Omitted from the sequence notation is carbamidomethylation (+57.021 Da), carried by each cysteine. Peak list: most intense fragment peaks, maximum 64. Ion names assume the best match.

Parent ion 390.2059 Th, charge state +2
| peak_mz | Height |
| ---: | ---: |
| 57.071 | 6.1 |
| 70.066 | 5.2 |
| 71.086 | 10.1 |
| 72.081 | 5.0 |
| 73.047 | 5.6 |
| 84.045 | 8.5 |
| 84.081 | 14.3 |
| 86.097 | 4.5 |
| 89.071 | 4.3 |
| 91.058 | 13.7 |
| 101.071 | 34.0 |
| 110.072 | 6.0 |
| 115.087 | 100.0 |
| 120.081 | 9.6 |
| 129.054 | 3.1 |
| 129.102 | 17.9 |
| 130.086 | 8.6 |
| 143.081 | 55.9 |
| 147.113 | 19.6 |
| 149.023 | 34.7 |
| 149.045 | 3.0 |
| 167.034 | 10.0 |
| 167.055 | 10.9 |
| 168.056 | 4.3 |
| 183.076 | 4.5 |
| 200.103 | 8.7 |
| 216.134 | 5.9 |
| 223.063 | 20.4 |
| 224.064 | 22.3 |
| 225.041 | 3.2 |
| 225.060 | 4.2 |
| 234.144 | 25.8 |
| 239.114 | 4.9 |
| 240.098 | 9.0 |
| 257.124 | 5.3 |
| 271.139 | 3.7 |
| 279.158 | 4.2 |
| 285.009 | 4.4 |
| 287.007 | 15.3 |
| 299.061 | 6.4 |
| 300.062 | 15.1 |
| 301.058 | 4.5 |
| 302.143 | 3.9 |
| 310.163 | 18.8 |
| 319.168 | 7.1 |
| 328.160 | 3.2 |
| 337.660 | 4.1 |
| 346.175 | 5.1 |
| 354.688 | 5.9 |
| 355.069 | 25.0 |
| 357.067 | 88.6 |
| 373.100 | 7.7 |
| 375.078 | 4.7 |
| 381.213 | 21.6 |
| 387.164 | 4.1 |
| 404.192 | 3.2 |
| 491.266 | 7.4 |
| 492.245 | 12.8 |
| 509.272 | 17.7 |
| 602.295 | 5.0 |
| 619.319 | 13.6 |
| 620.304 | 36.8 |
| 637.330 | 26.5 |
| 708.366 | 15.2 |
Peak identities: 147.113 y1 | 234.144 y2 | 381.213 y3 | 509.272 y4 | 637.330 y5 | 319.168 y5^2 | 708.366 y6 | 354.688 y6^2 | 143.081 b2 | 271.139 b3 | 129.102 y1-H2O | 130.086 y1-NH3 | 216.134 y2-H2O | 491.266 y4-H2O | 492.245 y4-NH3 | 619.319 y5-H2O | 620.304 y5-NH3 | 310.163 y5-H2O^2 | 346.175 y6-NH3^2 | 115.087 a2 | 200.103 int. AQ | 257.124 int. QQ | 328.160 int. AQQ | 404.192 int. QQF | 84.045 imm. Q-NH3 | 84.081 imm. K-NH3 | 101.071 imm. Q | 120.081 imm. F
Suggested sequence: AAQQFSK (confident, 99%)
Modifications: none
Formula: C34H54N10O11
Bonds covered: 6 of 6
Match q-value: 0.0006
Species: Homo sapiens
Precursor neutral mass: 778.397 Da
Stretches of unproven order: none

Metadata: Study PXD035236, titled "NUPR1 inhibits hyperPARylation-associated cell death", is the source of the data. Organism of origin: Homo sapiens. The sample: strain: MiaPaCa-2; material: cell lysate immunoprecipitate; genotype: Flag-NUPR1 overexpression; treatment: control (complete DMEM); time: 24 h; extract: anti-Flag immunoprecipitation. The protease here was trypsin. Which instrument and fragmentation? Q Exactive Plus and HCD.